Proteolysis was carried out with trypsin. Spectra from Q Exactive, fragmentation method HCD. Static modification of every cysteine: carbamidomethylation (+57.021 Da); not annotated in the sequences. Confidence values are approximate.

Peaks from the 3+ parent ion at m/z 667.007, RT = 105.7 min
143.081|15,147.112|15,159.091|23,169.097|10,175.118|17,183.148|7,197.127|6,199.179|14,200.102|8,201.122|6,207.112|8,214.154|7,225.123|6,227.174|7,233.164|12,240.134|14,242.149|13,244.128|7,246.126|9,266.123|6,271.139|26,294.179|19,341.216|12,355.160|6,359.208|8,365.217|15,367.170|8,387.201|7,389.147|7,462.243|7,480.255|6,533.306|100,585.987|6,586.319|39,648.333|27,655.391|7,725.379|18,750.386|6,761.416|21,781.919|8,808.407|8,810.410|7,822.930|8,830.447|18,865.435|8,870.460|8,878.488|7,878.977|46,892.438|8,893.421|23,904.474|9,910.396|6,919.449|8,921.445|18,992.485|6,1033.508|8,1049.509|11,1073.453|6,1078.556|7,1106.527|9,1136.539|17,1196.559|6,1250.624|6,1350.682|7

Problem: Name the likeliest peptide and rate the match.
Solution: AAQIGAHTLSGACLDPAAFK
Confidence: secure
Close rivals: n/a

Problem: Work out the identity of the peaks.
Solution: 143.081 b2, 147.112 y1, 240.134 internal PAA, 242.149 internal IGA, 266.123 internal GAH, 271.139 b3, 294.179 y2, 355.160 internal DPAA, 365.217 y3, 367.170 internal GAHT, 387.201 internal PAAF, 389.147 internal CLD, 533.306 y5, 648.333 y6, 750.386 b8, 761.416 y7, 921.445 y8, 992.485 y9, 1049.509 y10, 1078.556 b12, 1136.539 y11

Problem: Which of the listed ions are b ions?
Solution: b2, b3, b8 and b12.